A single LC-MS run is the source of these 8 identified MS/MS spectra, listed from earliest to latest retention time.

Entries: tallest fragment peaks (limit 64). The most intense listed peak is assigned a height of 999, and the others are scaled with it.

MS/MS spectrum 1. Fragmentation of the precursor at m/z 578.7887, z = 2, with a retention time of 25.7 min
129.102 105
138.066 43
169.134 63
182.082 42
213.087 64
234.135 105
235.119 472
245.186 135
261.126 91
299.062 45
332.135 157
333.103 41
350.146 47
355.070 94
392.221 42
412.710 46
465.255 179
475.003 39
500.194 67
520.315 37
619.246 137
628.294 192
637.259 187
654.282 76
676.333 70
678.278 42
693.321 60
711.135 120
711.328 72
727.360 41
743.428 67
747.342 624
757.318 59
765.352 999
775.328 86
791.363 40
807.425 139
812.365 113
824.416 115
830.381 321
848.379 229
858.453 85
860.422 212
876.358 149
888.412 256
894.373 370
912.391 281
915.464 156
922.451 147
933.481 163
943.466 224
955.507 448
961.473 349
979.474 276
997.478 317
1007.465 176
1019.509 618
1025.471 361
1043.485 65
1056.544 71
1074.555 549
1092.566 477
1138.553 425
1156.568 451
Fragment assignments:
ion	m/z
b7	765.35
b7-H2O	747.34
y9	1019.51
b2	235.12
precursor	1156.57
y9-CH4SO	955.51
b8-H2O	894.37
b9	1025.47
b9-CH4SO	961.47
a9	997.48
b8	912.39
int PDTGEK	628.29
b6	637.26
b9-H2O	1007.47
b3-H2O	332.14
y8	922.45
y7	807.43
b6-H2O	619.25
y2	245.19
y8-CH4SO	858.45
y7-CH4SO	743.43
b3	350.15
y3	392.22
y4	520.32
Sequences that fit:
1) HPDTGEKM(ox)IL [secure]

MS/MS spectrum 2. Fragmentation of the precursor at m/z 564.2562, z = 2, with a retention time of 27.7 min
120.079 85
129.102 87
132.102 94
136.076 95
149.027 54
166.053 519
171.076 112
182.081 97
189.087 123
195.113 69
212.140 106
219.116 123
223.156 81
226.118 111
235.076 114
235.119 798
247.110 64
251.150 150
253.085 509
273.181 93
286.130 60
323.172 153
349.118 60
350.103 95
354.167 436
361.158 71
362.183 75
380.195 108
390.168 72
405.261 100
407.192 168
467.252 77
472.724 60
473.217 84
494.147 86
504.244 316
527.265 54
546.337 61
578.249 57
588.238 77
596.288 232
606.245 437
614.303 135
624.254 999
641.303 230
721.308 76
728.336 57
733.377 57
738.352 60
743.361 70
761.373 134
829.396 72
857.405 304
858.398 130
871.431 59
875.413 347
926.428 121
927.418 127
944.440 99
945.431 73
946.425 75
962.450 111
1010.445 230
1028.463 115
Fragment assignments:
ion	m/z
b2	235.12
y1	166.05
y2	253.09
b3-H2O	354.17
b7	875.41
int IEFN	504.24
b7-H2O	857.41
b5-H2O	596.29
int HI	251.15
b5	614.30
b6	761.37
y2-CH4SO	189.09
y2-H2O	235.08
b8	962.45
int HIE	380.20
b8-H2O	944.44
y3-NH3	350.10
imm F	120.08
b8-NH3²⁺	473.22
int HI-CO	223.16
b4-H2O	467.25
int HIE-H2O	362.18
b6-H2O	743.36
int PHIEFN	738.35
b8-H2O²⁺	472.72
y3-H2O	349.12
a6	733.38
int HIEF	527.27
Sequences that fit:
1) HPHIEFNSM(ox) [secure]

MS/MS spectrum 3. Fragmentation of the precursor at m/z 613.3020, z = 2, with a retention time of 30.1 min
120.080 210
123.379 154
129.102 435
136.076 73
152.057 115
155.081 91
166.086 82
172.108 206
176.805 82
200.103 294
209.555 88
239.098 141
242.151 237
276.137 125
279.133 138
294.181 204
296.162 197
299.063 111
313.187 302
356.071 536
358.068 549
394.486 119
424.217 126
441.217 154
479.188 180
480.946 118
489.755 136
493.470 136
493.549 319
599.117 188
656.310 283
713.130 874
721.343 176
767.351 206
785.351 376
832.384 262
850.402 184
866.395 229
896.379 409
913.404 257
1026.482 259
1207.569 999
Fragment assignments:
ion	m/z
y7-NH3	896.38
y6	785.35
b3	313.19
b2	200.10
y5	656.31
y8	1026.48
y7	913.40
imm F	120.08
a2	172.11
y2	294.18
b3-NH3	296.16
y3	441.22
b4-NH3	424.22
y1	166.09
Sequences that fit:
1) QALQETNM(ox)KF [secure]

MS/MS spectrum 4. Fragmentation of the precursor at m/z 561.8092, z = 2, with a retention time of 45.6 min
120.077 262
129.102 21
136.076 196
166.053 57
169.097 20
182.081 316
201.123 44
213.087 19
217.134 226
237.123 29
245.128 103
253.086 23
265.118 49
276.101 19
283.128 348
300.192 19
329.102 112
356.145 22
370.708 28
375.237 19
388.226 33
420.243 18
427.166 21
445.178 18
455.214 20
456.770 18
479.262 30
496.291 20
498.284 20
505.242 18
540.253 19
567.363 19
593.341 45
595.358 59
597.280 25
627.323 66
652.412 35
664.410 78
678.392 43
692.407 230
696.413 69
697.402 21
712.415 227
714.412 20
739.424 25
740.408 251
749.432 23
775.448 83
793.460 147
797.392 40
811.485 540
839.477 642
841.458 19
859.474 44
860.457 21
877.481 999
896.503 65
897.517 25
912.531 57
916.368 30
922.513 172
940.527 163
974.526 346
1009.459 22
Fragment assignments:
ion	m/z
b6	740.41
a6	712.42
a2	217.13
b2	245.13
b5	627.32
y6	593.34
y9-H2O²⁺	479.26
b6²⁺	370.71
y5	496.29
Sequences that fit:
1) FPREPIHVGA [probable]
2) EPFPRLHNL [outside chance]
The fragments do not clearly separate these candidates.
Likely interfering peptide: FPPREIVTY, charge 2, m/z 561.31; its peaks: y1 182.08, y2 283.13, b4 498.28, b7 839.48, y7 877.48, b8 940.53, y8 974.53

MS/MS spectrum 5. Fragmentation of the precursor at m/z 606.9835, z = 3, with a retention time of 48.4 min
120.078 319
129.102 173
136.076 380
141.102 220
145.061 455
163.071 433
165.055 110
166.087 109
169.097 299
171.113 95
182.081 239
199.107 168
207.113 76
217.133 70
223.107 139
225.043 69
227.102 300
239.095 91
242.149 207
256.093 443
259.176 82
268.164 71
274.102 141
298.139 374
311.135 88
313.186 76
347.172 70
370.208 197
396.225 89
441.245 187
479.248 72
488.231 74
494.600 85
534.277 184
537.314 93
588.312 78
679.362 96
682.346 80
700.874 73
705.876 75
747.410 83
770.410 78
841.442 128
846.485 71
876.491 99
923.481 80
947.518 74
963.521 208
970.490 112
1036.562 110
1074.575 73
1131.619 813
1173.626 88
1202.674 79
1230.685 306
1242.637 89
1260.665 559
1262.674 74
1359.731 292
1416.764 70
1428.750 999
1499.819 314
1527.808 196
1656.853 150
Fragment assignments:
ion	m/z
b14	1428.75
b12	1260.67
y2-H2O	145.06
y2	163.07
b3	298.14
a15	1499.82
b2	169.10
a2	141.10
b15	1527.81
b16	1656.85
y3-H2O	274.10
b10	1036.56
b13²⁺	679.36
b12-H2O	1242.64
b11	1173.63
b7	682.35
b9	923.48
b14-H2O²⁺	705.88
int PAV	268.16
Sequences that fit:
1) APEPSTVQILHSPAVEGS [secure]

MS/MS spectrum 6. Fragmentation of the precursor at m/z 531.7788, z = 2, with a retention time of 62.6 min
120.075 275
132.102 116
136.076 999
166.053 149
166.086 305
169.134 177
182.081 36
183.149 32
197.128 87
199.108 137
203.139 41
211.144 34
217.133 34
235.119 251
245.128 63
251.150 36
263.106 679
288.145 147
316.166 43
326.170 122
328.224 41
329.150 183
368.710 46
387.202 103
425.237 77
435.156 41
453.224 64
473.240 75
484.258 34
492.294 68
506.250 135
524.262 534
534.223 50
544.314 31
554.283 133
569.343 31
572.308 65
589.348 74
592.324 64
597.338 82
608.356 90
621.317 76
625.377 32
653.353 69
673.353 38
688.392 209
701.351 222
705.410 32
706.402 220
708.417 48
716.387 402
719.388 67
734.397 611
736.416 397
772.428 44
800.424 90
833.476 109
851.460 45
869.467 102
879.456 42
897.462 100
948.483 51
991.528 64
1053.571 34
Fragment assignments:
ion	m/z
imm Y	136.08
b7	734.40
b5	524.26
b7-H2O	716.39
y1	166.09
b2	235.12
a7	706.40
y2	329.15
b3-H2O	288.15
b5-H2O	506.25
int PAFA	387.20
a8	869.47
b8	897.46
int PAFAPL	597.34
b6	621.32
b4	453.22
int PAF	316.17
b8-H2O	879.46
int PL	211.14
int PAFAP	484.26
int PL-CO	183.15
Sequences that fit:
1) HPAFAPLYF [secure]

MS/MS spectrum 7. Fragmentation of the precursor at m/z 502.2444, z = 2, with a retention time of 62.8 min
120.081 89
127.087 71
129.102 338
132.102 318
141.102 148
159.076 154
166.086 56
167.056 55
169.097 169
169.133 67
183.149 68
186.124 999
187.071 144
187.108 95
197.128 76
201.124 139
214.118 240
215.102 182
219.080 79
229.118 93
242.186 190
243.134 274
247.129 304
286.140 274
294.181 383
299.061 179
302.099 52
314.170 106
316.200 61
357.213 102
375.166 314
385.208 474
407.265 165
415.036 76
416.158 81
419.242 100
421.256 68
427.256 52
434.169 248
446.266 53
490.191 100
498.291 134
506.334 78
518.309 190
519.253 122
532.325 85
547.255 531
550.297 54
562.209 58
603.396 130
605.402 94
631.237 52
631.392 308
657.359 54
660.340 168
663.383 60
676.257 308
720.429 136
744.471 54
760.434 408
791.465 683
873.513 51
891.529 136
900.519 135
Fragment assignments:
ion	m/z
y1	132.10
b6	676.26
a2	159.08
b2	187.07
b5	562.21
b3	302.10
Sequences that fit:
1) DADPYNPVL [probable]
Likely interfering peptide: NVADVVIKF, charge 2, m/z 502.80; its peaks: y1 166.09, b2 214.12, y2 294.18, y3 407.27, y4 506.33, y5 605.40, y6 720.43, y7 791.47

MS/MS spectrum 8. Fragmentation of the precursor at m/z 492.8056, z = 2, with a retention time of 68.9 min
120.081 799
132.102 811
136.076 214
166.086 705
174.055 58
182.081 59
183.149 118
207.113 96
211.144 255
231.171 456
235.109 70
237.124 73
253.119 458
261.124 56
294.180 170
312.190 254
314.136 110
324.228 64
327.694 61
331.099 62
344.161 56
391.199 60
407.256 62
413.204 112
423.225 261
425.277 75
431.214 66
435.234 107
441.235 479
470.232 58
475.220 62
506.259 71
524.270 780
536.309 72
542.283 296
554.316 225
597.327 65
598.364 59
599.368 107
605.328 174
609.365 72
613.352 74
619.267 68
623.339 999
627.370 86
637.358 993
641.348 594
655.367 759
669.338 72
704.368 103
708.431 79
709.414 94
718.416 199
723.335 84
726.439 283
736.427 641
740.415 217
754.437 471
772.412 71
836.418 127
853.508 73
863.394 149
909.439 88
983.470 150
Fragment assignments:
ion	m/z
b6-H2O	637.36
y1	132.10
b6	655.37
b7-H2O	736.43
int PLTETV	641.35
int PLTE	441.24
b7	754.44
y2	231.17
int PLTET	542.28
a7	726.44
b2	211.14
int PLT	312.19
b5	554.32
int PLT-H2O	294.18
a2	183.15
a6	627.37
b4	425.28
b8	853.51
b5-H2O	536.31
int TETV	431.21
b3	324.23
Sequences that fit:
1) IPLTETVVL [secure]

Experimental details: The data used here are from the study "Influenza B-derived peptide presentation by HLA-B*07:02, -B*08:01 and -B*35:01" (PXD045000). Species of origin: Homo sapiens. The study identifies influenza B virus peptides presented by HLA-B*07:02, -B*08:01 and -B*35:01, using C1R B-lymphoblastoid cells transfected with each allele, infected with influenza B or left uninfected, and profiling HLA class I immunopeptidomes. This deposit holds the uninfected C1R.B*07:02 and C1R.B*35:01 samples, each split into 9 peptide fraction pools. No protease digestion was performed before the peptides were measured. The mass spectrometer was Q Exactive.